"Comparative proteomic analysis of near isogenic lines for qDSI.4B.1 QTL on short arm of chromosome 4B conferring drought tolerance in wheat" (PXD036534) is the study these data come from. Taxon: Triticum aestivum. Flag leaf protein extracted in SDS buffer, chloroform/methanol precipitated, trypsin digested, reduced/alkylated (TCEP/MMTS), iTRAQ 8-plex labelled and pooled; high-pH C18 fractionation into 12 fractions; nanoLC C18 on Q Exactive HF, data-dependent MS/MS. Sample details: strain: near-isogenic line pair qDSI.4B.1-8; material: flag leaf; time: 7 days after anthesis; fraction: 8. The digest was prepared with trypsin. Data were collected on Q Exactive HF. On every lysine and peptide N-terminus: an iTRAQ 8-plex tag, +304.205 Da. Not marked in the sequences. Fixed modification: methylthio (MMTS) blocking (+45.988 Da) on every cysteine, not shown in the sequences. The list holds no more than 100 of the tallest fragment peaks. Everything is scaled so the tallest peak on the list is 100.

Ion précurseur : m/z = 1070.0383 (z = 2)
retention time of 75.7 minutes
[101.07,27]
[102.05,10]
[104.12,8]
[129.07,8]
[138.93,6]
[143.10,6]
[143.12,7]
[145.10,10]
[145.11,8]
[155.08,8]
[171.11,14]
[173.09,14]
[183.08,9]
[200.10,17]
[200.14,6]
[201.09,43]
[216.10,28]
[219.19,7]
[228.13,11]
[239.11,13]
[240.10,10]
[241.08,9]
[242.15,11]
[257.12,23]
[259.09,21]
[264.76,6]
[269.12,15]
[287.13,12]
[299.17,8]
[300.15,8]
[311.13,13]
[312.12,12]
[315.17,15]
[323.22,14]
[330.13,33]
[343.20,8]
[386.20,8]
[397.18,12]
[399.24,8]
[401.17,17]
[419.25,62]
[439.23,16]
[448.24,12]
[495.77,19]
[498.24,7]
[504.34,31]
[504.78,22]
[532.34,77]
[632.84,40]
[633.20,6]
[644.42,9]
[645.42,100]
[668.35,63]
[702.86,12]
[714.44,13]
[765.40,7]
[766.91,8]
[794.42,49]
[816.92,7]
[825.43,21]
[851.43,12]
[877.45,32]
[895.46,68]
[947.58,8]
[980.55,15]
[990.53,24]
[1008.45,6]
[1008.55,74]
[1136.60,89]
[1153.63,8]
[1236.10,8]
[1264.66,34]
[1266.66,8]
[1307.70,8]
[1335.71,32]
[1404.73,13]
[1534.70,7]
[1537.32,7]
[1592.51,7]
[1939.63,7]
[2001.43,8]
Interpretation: NLICTLQQASQVAEEAA, probability 99%
Chemical formula: C82[13C]7H151N24[15N]O31S2 | Bond coverage: 8 of 16 | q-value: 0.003 | Observed mass: 2138.062 Da | Peptide ends: one end was not made by the enzyme
Fragment annotation: b1 = 419.25; b2 = 532.34; b3 = 645.42; b4 = 794.42; b5 = 895.46; b6 = 1008.55; b7 = 1136.60; b8 = 1264.66; y4-H2O = 401.17; b5-H2O = 877.45; b6-H2O = 990.53; b10-H2O = 1404.73; a2 = 504.34; a6 = 980.55; VA-CO internal = 143.12; VA internal = 171.11; AE-CO internal = 173.09; AE-H2O internal = 183.08; QA internal = 200.10; QV-CO internal = 200.14; AE internal = 201.09; SQ internal = 216.10; QV internal = 228.13; EE-H2O internal = 241.08; LQ internal = 242.15; QQ internal = 257.12; EE internal = 259.09; QAS-H2O internal = 269.12; QAS internal = 287.13; QVA internal = 299.17; VAE internal = 300.15; AEE-H2O internal = 312.12; SQV internal = 315.17; AEE internal = 330.13; ASQV internal = 386.20; Imm-Q = 101.07; Imm-E = 102.05